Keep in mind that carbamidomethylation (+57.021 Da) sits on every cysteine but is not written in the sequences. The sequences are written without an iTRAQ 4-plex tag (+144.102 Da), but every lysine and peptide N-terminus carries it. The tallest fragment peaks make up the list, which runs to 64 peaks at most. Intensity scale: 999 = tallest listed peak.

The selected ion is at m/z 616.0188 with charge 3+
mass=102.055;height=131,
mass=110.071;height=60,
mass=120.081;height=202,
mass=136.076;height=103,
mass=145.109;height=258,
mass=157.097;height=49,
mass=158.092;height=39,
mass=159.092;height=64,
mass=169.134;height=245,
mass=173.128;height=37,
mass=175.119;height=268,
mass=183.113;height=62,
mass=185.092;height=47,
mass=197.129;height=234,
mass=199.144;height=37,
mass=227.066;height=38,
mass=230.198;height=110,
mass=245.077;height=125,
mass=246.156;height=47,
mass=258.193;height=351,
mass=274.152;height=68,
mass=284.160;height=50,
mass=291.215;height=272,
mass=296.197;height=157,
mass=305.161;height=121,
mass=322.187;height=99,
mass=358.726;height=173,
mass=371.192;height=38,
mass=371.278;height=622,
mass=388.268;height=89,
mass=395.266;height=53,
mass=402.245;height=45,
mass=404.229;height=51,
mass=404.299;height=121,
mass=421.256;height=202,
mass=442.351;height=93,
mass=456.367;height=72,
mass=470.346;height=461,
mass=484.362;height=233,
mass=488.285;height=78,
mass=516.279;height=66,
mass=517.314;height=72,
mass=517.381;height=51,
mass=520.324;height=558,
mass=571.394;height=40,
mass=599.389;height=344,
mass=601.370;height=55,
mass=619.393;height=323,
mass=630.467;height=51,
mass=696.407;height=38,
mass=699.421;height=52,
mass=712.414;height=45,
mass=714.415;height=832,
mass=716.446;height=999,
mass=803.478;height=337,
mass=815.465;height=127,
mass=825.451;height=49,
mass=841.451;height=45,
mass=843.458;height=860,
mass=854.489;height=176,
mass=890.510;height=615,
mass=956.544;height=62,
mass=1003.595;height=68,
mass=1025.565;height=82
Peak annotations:
ion	m/z
y1 +R	175.119
y2 +F	322.187
y3 +V	421.256
y4 +V	520.324
y5 +V	619.393
y6 +P	716.446
y6^2+	358.726
y7 +S	803.478
y7^2+	402.245
y8 +S	890.510
y9 +L	1003.595
b1 +I	258.193
b2 +L	371.278
b3 +V	470.346
b4 +E	599.389
b5 +D	714.415
b6 +E	843.458
b7 +L	956.544
y1-NH3	158.092
y2-NH3	305.161
y3-NH3	404.229
y6-NH3	699.421
b5-H2O	696.407
b6-H2O	825.451
b8-H2O	1025.565
a1	230.198
a3	442.351
a4	571.394
a6	815.465
int SP-CO	157.097
int PV-CO	169.134
int SP	185.092
int PV	197.129
int VV	199.144
int ED-H2O	227.066
int ED	245.077
int SPV	284.160
int PVV	296.197
int SSPV	371.192
int PVVV	395.266
immonium E	102.055
immonium F	120.081
whole tag	145.109
Match: ILVEDELSSPVVVFR - 0.99
Modified residues: only the fixed ones
Chemical formula: C82[13C]3H140N19[15N]O25
Explained intensity: 84%
Cleavages seen: 14 of 14
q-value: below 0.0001
From protein: Pyridoxal-dependent decarboxylase domain-containing protein 1 (Pdxdc1, Q99K01)
Precursor neutral mass: 1845.035 Da
Order taken from the database: none

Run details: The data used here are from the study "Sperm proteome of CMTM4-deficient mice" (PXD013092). Sample species: Mus musculus. The sample: material: sperm; itraq mix: Cmtm4 knockout and wild type. Digestion protease: trypsin. Instrument of acquisition: Q Exactive.